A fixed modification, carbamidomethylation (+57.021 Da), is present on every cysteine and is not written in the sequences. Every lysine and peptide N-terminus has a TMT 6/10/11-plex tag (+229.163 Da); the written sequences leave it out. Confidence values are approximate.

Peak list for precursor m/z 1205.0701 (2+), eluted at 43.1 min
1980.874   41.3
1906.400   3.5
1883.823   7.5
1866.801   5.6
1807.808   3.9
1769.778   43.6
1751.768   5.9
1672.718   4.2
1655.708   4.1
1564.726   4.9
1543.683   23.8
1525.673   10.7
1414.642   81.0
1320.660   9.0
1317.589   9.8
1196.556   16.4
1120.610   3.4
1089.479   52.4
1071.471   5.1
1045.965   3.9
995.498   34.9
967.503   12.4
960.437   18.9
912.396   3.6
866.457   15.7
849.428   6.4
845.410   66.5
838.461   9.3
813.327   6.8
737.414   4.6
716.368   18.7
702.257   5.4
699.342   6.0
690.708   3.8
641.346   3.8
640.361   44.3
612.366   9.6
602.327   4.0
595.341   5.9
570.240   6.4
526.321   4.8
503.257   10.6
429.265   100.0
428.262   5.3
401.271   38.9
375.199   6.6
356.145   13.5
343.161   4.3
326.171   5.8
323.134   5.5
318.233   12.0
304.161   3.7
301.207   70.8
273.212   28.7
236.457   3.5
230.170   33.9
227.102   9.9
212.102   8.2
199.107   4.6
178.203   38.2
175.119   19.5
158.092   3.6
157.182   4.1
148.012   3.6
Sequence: AQPNPEEPIDEDENVQAER - near certain
Chemical formula: C97[13C]4H158N27[15N]O40; Error: -1.6 ppm; Explained intensity: 90%; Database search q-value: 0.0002; Protein match: ATP-binding cassette sub-family A member 6 (Abca6, Q8K441); Location: 1241-1259; Residues the ladder does not order: I9-D10
Interpreted peaks:
ion	m/z
y1 +R	175.119
y2 +E	304.161
y3 +A	375.199
y4 +Q	503.257
y5 +V	602.327
y6 +N	716.368
y7 +E	845.410
y8 +D	960.437
y9 +E	1089.479
y11 +ID	1317.589
y12 +P	1414.642
y13 +E	1543.683
y14 +E	1672.718
y15 +P	1769.778
y16 +N	1883.823
y17 +P	1980.874
b1 +A	301.207
b2 +Q	429.265
b3 +P	526.321
b4 +N	640.361
b5 +P	737.414
b6 +E	866.457
b7 +E	995.498
b10 +PID	1320.660
b12 +ED	1564.726
b14 +EN	1807.808
y1-NH3	158.092
y6-NH3	699.342
y9-H2O	1071.471
y13-H2O	1525.673
y14-NH3	1655.708
y15-H2O	1751.768
y16-NH3	1866.801
y18-H2O 2+	1045.965
b6-NH3	849.428
a1	273.212
a2	401.271
a4	612.366
a6	838.461
a7	967.503
precursor-NH3 2+	1196.556
int. PE-CO	199.107
int. PN	212.102
int. PE	227.102
int. PID	326.171
int. ENV	343.161
int. PEE	356.145
int. PIDED	570.240
whole tag	230.170

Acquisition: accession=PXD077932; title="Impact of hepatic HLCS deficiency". The sample analysed here came from Mus musculus. The sample: run type: fraction series; material: liver; genotype: Hlcs floxed; time: 24 h fasted; tmt mix: eGFP-injected control and iCre-injected Hlcs liver knockout; fraction: 24. Peptides were generated by digestion with trypsin. The instrument was Orbitrap Fusion Lumos, and the fragmentation method was HCD.